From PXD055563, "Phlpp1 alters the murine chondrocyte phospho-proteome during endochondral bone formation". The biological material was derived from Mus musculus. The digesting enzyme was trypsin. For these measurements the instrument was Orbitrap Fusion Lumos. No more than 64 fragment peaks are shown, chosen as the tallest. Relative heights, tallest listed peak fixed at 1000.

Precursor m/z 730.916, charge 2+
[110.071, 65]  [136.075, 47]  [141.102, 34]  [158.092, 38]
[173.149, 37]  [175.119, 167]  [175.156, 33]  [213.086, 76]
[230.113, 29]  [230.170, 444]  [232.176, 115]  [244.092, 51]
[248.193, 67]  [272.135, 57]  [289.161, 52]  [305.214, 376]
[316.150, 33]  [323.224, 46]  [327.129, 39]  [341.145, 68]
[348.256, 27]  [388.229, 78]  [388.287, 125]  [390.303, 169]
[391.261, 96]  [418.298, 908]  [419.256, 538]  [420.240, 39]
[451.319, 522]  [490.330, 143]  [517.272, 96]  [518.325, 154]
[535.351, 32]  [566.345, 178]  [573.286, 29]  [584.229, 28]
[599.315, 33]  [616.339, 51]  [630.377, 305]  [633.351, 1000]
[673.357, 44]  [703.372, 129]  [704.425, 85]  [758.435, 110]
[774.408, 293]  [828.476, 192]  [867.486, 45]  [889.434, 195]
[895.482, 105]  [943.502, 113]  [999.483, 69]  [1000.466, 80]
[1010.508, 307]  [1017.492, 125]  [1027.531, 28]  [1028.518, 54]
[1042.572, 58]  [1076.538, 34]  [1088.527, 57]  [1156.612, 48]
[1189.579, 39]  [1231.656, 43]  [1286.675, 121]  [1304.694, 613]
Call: [TMTpro]-NVDVYDK[TMTpro] (highly likely)
Calculated monoisotopic mass: 1459.8168 Da
Matched intensity: 41%
Backbone bonds with an ion: 5 of 6
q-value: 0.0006
Protein match: Eukaryotic translation initiation factor 4 gamma 2 (Eif4g2, Q62448)
Position in protein: 181-187
Taxon: Mus musculus
Neutral mass: 1459.817 Da
Residues the ladder does not order: V4-Y5
Peak annotations:
136.075,immonium Y
305.214,intact tag
391.261,a1
419.256,b1
451.319,y1
490.330,a2
518.325,b2
566.345,y2
633.351,b3
828.476,y4
867.486,a5
895.482,b5
943.502,y5
1010.508,b6
1042.572,y6
Probable co-eluting peptide: [TMTpro]-LPDQQDTAQDASVEVNR/3 at m/z 730.70, with y1 175.119, y2 289.161, y3 388.229, y4 517.272, y5 616.339, b3 630.377, y6 703.372, b4 758.435, y7 774.408, y8 889.434, y9 1017.492, y10 1088.527, y11 1189.579